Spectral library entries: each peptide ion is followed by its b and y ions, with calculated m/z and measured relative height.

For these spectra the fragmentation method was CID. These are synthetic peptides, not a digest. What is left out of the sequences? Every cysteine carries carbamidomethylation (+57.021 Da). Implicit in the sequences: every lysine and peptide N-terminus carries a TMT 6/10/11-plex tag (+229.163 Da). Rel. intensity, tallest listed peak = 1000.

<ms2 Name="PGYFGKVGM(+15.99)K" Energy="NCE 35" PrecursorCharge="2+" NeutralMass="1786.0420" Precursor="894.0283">
<x>376.2757 384.2444 518.8331 523.3112 547.3077 554.8314 580.3326 604.3656 620.8781 632.8763 679.4010 694.3762 702.4097 706.3940 730.9204 751.3976 1036.6589 1093.6804 1108.6555 1207.7240 1240.7488 1264.7454 1403.8121 1411.7808 1460.8336</x>
<intensity>760 180 550 190 650 100 530 220 70 220 560 690 120 200 190 180 160 490 800 1000 410 230 80 310 100</intensity>
<label>"y1" "b2" "y5++" "y2" "b3" "b6++" "y3" "b7++" "y7++" "b8++" "y4" "b4" "y8++" "b9++" "y9++" "b5" "y5" "y6" "b6" "b7" "y7" "b8" "y8" "b9" "y9"</label>
</ms2>

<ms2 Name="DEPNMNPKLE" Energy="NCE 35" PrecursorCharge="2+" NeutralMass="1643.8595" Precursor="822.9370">
<x>345.1971 474.2397 571.2925 586.3207 618.4024 650.8420 685.3354 692.8684 715.4551 749.4104 816.3759 829.4981 930.4188 960.5386 1027.4716 1074.5815 1171.6343 1300.6769</x>
<intensity>400 380 20 40 40 20 110 510 530 1000 10 50 390 60 20 40 720 170</intensity>
<label>"b1" "b2" "b3" "y8++" "y3" "y9++" "b4" "b8++" "y4" "b9++" "b5" "y5" "b6" "y6" "b7" "y7" "y8" "y9"</label>
</ms2>

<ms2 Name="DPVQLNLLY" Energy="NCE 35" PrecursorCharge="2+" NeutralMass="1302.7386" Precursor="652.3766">
<x>295.1652 522.2922 541.3184 635.3763 669.3769 763.4349 782.4610 896.5039 1009.5880</x>
<intensity>429 286 286 286 286 143 286 429 1000</intensity>
<label>"y2" "y4" "b3" "y5" "b4" "y6" "b5" "b6" "b7"</label>
</ms2>

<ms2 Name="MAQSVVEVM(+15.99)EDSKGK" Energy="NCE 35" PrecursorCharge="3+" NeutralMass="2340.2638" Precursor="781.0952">
<x>376.2757 439.2972 496.8107 746.4068 748.9052 974.5178</x>
<intensity>143 1000 143 143 286 143</intensity>
<label>"y1" "y4++" "y5++" "b5" "y9++" "b7"</label>
</ms2>

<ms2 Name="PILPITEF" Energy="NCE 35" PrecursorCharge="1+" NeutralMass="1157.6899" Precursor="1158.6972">
<x>440.3070 509.2606 553.3911 606.3134 650.4438 719.3974 763.5280 864.5756 993.6182</x>
<intensity>340 20 910 140 80 30 440 250 1000</intensity>
<label>"b2" "y4" "b3" "y5" "b4" "y6" "b5" "b6" "b7"</label>
</ms2>